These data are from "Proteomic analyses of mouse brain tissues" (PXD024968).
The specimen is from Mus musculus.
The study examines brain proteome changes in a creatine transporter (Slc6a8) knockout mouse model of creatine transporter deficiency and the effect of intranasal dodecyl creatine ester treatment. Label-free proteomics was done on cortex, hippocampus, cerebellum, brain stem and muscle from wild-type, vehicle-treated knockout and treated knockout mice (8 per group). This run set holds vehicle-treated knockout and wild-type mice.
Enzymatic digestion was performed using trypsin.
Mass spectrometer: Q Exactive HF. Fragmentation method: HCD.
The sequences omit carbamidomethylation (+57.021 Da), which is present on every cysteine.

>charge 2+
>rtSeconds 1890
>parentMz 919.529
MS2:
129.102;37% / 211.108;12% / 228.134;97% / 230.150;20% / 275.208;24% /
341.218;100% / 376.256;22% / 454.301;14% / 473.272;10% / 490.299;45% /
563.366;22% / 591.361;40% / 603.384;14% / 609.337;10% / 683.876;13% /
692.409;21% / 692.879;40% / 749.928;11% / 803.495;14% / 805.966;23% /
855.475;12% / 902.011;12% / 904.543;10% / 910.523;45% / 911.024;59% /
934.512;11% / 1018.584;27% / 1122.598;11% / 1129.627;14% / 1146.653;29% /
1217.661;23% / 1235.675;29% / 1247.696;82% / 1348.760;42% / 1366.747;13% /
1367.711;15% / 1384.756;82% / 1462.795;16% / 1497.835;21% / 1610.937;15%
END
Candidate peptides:
* VQLLHTQNTSLINTKK (prob. 0.99)
Formula: C80H140N24O25 | Calculated mass: 1837.0421 Da | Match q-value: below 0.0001 | Measured neutral mass: 1837.043 Da | Order not fixed by the main ion series: V1-Q2
Peak assignments: y1-H2O at 129.102, b2-NH3 at 211.108, b2 at 228.134, int(TK) at 230.150, y2 at 275.208, b3 at 341.218, y3 at 376.256, b4 at 454.301, y4-NH3 at 473.272, y4 at 490.299, a5 at 563.366, b5 at 591.361, y5 at 603.384, b11-H2O^2 at 609.337, y12-H2O^2 at 683.876, b6 at 692.409, y12^2 at 692.879, y7 at 803.495, y14^2 at 805.966, y8 at 904.543, parent-H2O^2 at 910.523, parent-NH3^2 at 911.024, b8 at 934.512, y9 at 1018.584, b10 at 1122.598, y10-NH3 at 1129.627, y10 at 1146.653, b11-H2O at 1217.661, b11 at 1235.675, y11 at 1247.696, b12 at 1348.760, y12-H2O at 1366.747, y12 at 1384.756, b13 at 1462.795, y13 at 1497.835, y14 at 1610.937